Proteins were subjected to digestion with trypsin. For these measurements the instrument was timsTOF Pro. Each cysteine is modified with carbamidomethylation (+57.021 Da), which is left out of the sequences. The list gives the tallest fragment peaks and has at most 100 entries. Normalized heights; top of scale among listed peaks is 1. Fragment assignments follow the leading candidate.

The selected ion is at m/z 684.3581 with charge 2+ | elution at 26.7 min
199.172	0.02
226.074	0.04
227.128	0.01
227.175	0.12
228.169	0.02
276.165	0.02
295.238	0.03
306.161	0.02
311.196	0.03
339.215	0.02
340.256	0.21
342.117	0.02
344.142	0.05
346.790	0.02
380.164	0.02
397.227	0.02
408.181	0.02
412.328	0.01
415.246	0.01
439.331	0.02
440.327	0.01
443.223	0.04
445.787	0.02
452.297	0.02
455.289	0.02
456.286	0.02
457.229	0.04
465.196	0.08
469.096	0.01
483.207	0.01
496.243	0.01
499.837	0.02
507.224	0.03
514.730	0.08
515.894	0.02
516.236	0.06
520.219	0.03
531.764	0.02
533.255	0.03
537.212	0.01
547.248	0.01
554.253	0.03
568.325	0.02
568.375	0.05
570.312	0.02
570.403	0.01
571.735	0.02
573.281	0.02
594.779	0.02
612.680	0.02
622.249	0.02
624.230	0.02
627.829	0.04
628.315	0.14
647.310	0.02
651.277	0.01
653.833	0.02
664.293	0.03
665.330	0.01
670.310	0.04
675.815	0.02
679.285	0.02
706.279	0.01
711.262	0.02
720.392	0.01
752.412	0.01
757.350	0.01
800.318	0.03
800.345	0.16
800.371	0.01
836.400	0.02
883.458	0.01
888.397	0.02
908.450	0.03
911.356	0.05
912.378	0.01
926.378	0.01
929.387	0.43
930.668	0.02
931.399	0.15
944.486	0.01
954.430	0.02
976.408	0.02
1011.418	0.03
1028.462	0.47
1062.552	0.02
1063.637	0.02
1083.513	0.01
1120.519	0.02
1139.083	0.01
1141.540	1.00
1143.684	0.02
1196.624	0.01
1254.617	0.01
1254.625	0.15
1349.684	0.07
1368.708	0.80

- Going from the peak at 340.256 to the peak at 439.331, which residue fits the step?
  The gap is 99.075, which matches valine (V), residue mass 99.068.

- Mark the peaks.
  1141.540: y9; 1028.462: y8; 929.387: y7; 340.256: b3; 800.345: y6; 1254.625: y10; 227.175: b2; 465.196: y7(2+); 514.730: y8(2+); 568.375: b5; 344.142: int VED; 457.229: int LVED; 443.223: y3; 1011.418: y8-17; 554.253: y4-17; 455.289: int LLVE; 1062.552: b9; 439.331: b4; 380.164: int NQH; 306.161: y2; 912.378: y7-17

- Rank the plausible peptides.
  ILLVEDNQHMR
ID confidence: 99%

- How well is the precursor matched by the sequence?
  The calculated m/z comes out at 684.3586, for an error of -0.8 ppm.

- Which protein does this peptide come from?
  Two-component receiver protein CleE (cleE, A0A0H3CCP9), residues 8 to 18.